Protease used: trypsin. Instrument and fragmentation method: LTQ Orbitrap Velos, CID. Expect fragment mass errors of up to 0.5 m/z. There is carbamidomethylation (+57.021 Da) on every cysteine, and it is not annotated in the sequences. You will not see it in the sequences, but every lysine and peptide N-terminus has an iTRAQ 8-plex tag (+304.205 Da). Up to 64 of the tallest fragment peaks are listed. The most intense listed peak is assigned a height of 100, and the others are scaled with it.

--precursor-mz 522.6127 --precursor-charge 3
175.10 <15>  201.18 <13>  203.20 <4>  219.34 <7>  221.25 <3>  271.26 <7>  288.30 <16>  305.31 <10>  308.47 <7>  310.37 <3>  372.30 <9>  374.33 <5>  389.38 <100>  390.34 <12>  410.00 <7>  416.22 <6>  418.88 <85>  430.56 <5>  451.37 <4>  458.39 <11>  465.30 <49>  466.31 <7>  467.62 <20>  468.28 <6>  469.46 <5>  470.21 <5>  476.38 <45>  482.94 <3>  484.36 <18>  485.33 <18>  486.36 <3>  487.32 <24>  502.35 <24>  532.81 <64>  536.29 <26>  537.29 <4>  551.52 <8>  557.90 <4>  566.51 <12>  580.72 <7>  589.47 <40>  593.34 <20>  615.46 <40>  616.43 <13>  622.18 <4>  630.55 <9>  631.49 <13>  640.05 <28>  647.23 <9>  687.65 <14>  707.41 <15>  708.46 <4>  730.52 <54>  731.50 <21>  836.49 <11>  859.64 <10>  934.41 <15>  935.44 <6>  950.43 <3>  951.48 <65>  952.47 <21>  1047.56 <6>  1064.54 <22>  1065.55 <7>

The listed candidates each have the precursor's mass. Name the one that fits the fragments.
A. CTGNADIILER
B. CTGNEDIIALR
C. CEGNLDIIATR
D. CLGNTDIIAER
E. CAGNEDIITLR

Candidate E. Matched b and y ions: 4 for A, 5 for B, 5 for C, 4 for D and 18 for E.

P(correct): 0.99
Peak labels: y1 at 175.10, y2-NH3 at 271.26, y2 at 288.30, y5(2+) at 308.47, y3-NH3 at 372.30, y3 at 389.38, y3 M+1 at 390.34, b5(2+) at 418.88, y7(2+) at 430.56, b1 at 465.30, b1 M+1 at 466.31, b6(2+) at 476.38, y4-H2O at 484.36, y4-NH3 at 485.33, y4-NH3 M+1 at 486.36, y8(2+) at 487.32, y4 at 502.35, b7(2+) at 532.81, b2 at 536.29, b2 M+1 at 537.29, y10(2+) at 551.52, b8(2+) at 589.47, b3 at 593.34, y5 at 615.46, y5 M+1 at 616.43, b9(2+) at 640.05, b10-H2O(2+) at 687.65, b4 at 707.41, b4 M+1 at 708.46, y6 at 730.52, y6 M+1 at 731.50, b5 at 836.49, y7 at 859.64, b6-NH3 at 934.41, b6-NH3 M+1 at 935.44, b6 at 951.48, b6 M+1 at 952.47, b7-NH3 at 1047.56, b7 at 1064.54, b7 M+1 at 1065.55